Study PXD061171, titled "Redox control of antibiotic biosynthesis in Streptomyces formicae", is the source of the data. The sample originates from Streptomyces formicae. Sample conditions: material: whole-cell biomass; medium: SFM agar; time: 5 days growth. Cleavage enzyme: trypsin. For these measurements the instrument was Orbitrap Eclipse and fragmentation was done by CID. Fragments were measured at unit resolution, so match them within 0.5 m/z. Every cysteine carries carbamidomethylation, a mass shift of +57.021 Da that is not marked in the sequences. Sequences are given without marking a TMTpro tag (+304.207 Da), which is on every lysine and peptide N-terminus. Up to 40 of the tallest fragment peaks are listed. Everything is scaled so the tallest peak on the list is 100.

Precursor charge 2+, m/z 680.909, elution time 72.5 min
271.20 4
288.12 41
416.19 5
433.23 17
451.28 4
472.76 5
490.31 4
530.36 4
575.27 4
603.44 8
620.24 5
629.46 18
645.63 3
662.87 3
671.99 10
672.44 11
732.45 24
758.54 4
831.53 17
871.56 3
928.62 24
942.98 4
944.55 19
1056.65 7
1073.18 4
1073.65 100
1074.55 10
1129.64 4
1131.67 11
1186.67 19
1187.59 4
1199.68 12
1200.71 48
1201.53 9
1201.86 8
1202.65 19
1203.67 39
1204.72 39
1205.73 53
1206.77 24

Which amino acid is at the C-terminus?
Arginine (R).

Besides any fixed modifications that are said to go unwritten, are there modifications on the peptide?
None.

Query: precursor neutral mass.
The m/z less the proton mass (1.00728), all multiplied by 2, is 1359.803 Da.

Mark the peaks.
  288.12 y2
  530.36 y4
  629.46 y5
  758.54 y6
  871.56 y7
  928.62 y8
  433.23 b1
  490.31 b2
  603.44 b3
  732.45 b4
  831.53 b5
  944.55 b6
  1073.65 b7
  1186.67 b8
  271.20 y2-NH3
  1056.65 b7-NH3
  575.27 a3
  671.99 p-H2O^2
  1074.55 b7 iso1
  1187.59 b8 iso1

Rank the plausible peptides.
QGIEVIEIR
Probability: 0.99